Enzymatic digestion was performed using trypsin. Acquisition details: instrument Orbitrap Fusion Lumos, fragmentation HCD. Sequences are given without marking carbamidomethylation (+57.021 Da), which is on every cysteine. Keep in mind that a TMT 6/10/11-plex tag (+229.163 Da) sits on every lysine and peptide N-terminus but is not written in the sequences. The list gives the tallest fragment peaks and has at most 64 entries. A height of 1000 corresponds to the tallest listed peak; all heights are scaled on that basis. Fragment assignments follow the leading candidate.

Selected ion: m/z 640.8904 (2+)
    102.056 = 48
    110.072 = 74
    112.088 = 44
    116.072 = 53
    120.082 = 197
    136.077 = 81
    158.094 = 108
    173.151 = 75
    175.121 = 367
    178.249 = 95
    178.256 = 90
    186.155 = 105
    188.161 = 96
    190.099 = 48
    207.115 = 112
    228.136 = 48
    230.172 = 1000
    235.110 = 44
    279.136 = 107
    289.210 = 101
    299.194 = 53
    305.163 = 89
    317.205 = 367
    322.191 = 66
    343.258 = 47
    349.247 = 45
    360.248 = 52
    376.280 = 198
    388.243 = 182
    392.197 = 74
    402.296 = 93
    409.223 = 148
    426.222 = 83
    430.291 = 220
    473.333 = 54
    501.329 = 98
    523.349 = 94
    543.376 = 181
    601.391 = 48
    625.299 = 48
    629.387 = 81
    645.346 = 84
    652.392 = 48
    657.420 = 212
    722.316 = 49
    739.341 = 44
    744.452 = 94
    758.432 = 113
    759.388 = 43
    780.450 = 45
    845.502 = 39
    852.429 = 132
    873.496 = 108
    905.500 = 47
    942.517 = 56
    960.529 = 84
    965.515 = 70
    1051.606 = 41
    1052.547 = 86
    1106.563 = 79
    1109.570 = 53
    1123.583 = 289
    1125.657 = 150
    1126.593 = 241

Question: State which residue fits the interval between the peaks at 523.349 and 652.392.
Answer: The two peaks differ by 129.043; this matches glutamate (E), residue mass 129.043.

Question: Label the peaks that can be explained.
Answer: 102.056 [Imm-E], 120.082 [Imm-F], 230.172 [cleaved tag], 289.210 [a1], 317.205 [b1], 360.248 [a2], 376.280 [y1], 388.243 [b2], 473.333 [a3], 501.329 [b3], 523.349 [y2], 601.391 [a4], 629.387 [b4], 652.392 [y3], 758.432 [b5], 780.450 [y4], 905.500 [b6]

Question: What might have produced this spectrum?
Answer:
- SALQEFK (prob. 0.99)

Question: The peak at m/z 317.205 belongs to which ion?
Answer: The peak at m/z 317.205 is b1: the first residue (S), charge 1+.

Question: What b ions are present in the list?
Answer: b1, b2, b3, b4, b5 and b6.

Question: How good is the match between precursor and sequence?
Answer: By calculation the m/z is 640.8844, which means an error of +9.4 ppm.

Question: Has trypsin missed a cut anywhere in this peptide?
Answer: It has none.